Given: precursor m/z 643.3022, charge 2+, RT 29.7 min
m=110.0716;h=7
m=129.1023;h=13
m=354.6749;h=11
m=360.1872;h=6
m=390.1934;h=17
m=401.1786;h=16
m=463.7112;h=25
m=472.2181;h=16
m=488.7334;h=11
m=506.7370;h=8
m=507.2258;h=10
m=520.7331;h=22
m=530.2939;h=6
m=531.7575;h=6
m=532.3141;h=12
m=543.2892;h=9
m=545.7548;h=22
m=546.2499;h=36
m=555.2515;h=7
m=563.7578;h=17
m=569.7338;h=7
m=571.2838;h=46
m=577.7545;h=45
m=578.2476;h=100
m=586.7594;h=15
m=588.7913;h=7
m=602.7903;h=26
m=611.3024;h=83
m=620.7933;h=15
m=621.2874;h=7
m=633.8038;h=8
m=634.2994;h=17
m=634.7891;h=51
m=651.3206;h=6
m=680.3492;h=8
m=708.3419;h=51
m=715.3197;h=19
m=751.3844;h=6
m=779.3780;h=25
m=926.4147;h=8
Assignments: 360.1872 [y3]; 507.2258 [y4]; 715.3197 [y6]; 401.1786 [b3]; 472.2181 [b4]; 571.2838 [b5]; 708.3419 [b6]; 354.6749 [b6(2+)]; 779.3780 [b7]; 390.1934 [b7(2+)]; 926.4147 [b8]; 463.7112 [b8(2+)]; 520.7331 [b9(2+)]; 577.7545 [b10(2+)]; 651.3206 [y6-CH4SO]; 543.2892 [a5]; 680.3492 [a6]; 751.3844 [a7]; 611.3024 [precursor-CH4SO(2+)]; 634.2994 [precursor-H2O(2+)]; 634.7891 [precursor-NH3(2+)]; 110.0716 [imm(H)]
Best hit: REDAVHAM(ox)NNL
Confidence in the match: very high
Monoisotopic mass: 1284.5881 Da
Precursor mass error: +1.4 ppm
Intensity explained: 61%
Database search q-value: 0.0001

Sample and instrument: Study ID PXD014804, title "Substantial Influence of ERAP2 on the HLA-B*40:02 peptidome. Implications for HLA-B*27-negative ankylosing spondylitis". The sample comes from Homo sapiens. Conditions of this sample: strain: HMy2.C1R transfected with HLA-B*40:02; material: B lymphoblastoid cells; extract: HLA class I-bound peptides (W6/32 immunoaffinity, acid elution). No enzymatic digestion preceded the measurement of these peptides. The mass spectrometer used was Q Exactive, with HCD as the fragmentation method.